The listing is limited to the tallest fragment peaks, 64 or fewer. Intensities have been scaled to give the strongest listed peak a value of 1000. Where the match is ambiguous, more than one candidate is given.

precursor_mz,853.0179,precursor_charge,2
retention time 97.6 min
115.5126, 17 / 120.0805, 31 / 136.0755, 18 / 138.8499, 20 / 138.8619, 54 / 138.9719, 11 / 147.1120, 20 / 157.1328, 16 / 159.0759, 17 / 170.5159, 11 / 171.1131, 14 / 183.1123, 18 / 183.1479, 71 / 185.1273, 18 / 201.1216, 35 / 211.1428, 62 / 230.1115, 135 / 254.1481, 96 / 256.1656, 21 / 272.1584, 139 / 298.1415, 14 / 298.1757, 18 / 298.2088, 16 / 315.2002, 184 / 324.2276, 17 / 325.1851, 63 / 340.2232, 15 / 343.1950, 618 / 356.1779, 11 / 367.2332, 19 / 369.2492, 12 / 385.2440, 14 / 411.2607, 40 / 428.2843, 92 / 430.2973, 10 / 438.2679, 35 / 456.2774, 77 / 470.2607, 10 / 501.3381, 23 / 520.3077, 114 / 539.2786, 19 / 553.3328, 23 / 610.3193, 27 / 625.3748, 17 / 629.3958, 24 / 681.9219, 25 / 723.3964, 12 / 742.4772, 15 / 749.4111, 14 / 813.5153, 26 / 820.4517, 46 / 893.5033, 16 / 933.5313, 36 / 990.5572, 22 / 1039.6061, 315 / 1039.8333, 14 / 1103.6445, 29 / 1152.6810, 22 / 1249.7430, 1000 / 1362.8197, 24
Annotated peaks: y1 147.1120, y4 430.2973, y5 501.3381, y6 629.3958, y7 742.4772, y8 813.5153, y10 1039.6061, y10(2+) 520.3077, y11 1152.6810, y12 1249.7430, y12(2+) 625.3748, y13 1362.8197, y13(2+) 681.9219, b2 201.1216, b3 272.1584, b4 343.1950, b5 456.2774, b6 553.3328, b2-H2O 183.1123, b3-H2O 254.1481, b4-H2O 325.1851, b5-H2O 438.2679, a4 315.2002, a5 428.2843, int(AI-CO) 157.1328, int(SA) 159.0759, int(LG) 171.1131, int(IP-CO) 183.1479, int(AI) 185.1273, int(IP) 211.1428, int(SAA) 230.1115, int(AAI) 256.1656, int(IPI) 324.2276, int(PEALQ) 539.2786, int(PEALQA) 610.3193
Ranked matches:
#1 ISAAIPIPEALQALGLK (confidence 99%)
Modifications: none; Chemical formula: C79H137N19O22; Calculated mass: 1704.0186 Da; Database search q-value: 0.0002

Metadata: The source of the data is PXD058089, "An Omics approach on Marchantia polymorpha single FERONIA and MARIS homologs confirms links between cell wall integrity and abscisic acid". The sample under study is from Marchantia polymorpha. Recorded for this sample: run type: fraction series; material: thallus with rhizoids; pooled conditions: Tak-1, Tak-2, Mpfer-1, Mpmri-1; extract: strong cation exchange fractionation; fraction: SCX fraction 6. Digestion protease: trypsin. Acquired on Q Exactive Plus with HCD.